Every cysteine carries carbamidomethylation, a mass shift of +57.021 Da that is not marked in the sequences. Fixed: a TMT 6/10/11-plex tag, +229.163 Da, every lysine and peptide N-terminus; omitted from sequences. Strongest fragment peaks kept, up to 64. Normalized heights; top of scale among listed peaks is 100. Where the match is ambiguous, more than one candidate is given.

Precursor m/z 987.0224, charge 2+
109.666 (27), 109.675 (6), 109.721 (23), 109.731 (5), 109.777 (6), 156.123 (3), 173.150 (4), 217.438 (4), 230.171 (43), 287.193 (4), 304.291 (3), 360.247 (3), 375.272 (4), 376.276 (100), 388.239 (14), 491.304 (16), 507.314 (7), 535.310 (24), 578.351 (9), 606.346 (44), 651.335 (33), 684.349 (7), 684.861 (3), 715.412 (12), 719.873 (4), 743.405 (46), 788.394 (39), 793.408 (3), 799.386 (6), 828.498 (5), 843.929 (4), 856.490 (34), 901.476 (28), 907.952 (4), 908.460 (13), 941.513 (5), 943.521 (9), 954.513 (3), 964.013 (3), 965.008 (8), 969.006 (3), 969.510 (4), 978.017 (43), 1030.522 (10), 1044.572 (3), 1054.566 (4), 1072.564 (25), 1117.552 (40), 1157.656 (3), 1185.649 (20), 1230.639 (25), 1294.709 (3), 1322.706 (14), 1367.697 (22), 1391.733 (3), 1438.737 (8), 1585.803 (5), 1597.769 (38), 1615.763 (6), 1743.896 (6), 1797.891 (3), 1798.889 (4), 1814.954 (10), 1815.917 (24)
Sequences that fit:
- GTFAHLSELHCDK (99%)
Formula: C81[13C]8H139N21[15N]2O25S | Theoretical neutral mass: 1972.0242 Da | Intensity explained: 80% | Backbone bonds with an ion: 12 of 12 | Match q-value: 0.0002 | Order not shown by the fragments: none
Assigned peaks: 230.171 (cleaved tag), 287.193 (b1), 360.247 (a2), 376.276 (y1), 388.239 (b2), 491.304 (y2), 507.314 (a3), 535.310 (b3), 578.351 (a4), 606.346 (b4), 651.335 (y3), 684.349 (y9^2+), 715.412 (a5), 719.873 (y10^2+), 743.405 (b5), 788.394 (y4), 793.408 (y11^2+), 799.386 (b12^2+), 828.498 (a6), 843.929 (y12^2+), 856.490 (b6), 901.476 (y5), 943.521 (b7), 978.017 (precursor-H2O^2+), 1030.522 (y6), 1044.572 (a8), 1072.564 (b8), 1117.552 (y7), 1157.656 (a9), 1185.649 (b9), 1230.639 (y8), 1294.709 (a10), 1322.706 (b10), 1367.697 (y9), 1438.737 (y10), 1585.803 (y11), 1597.769 (b12)

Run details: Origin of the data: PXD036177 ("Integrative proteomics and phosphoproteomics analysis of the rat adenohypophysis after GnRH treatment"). Sample: Rattus norvegicus. The digestion used trypsin. MS2 spectra: HCD, acquired on Q Exactive HF.